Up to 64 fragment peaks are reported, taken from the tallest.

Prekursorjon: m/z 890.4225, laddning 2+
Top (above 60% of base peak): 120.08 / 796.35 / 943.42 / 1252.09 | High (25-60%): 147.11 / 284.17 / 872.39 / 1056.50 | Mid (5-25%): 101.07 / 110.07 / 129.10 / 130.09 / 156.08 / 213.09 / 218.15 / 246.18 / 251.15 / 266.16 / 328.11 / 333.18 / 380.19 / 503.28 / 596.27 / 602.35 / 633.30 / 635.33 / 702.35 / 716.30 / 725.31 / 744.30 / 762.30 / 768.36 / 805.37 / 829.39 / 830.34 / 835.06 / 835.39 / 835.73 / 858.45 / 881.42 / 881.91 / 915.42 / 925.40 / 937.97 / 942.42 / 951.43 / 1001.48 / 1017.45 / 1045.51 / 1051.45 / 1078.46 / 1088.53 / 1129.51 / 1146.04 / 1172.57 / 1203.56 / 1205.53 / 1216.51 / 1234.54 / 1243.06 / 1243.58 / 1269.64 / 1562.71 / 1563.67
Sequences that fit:
* SRDVMICPDTSLEDAK: moderate
Fragment annotation:
y1: 147.11
y1-H2O: 129.10
y2: 218.15
b14: 1562.71
b9: 1017.45
parent-NH3(2+): 881.91
y1-NH3: 130.09
b7: 805.37
parent-H2O(2+): 881.42
b6: 702.35
y3: 333.18
b11: 1205.53
y10: 1078.46

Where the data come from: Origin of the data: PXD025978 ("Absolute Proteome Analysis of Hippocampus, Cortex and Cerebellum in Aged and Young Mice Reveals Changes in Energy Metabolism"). Derived from Mus musculus. Recorded for this sample: strain: C57BL/10J; extract: SDS lysate, MED FASP LysC and trypsin digest. Proteins were digested with trypsin. Instrument: Q Exactive HF, HCD.